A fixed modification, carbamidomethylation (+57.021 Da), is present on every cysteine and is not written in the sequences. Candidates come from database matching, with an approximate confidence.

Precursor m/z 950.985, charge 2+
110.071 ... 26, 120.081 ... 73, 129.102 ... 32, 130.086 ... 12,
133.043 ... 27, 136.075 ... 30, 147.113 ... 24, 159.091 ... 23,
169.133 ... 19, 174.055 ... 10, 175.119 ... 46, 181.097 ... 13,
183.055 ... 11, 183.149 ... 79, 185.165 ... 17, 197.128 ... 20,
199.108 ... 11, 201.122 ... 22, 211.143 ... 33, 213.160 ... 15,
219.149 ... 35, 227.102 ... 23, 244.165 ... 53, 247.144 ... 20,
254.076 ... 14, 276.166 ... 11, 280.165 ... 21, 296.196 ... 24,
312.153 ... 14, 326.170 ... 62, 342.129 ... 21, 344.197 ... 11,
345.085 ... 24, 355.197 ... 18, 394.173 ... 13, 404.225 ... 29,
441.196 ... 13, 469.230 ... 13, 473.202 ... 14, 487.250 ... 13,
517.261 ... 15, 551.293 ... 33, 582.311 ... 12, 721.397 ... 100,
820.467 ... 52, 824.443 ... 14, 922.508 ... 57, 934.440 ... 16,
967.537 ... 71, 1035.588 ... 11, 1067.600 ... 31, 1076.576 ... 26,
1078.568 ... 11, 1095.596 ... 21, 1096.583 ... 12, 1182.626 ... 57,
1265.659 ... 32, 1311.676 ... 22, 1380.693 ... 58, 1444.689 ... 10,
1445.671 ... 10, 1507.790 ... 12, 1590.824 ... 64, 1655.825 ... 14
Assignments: 120.081 (Imm-F), 175.119 (y1), 219.149 (a2), 247.144 (b2), 276.166 (y2), 326.170 (internal PLD), 344.197 (b3), 404.225 (y4), 551.293 (y5), 721.397 (y7), 820.467 (y8), 934.440 (b8), 967.537 (y9), 1078.568 (y10-NH3), 1095.596 (y10), 1182.626 (y11), 1265.659 (y12-CH4SO), 1380.693 (y13-CH4SO), 1444.689 (y13), 1590.824 (y15-CH4SO)
Interpretation: VFPLDM(ox)SQFVGLFGATR (confident)
Formula: C88H133N21O24S
Theoretical neutral mass: 1899.9553 Da
Explained intensity: 46%
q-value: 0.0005

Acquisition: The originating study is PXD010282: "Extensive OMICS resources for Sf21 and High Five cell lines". Species in the dataset: Spodoptera frugiperda and Trichoplusia ni. Experimental condition: strain: Sf21; material: cells; extract: tryptic peptides, high pH reversed-phase prefractionated; method: MaxQuant Andromeda peak list, HCD FTMS. Proteins were subjected to digestion with trypsin. Multiply charged fragments may be listed at their singly charged m/z, since the data were charge-deconvoluted.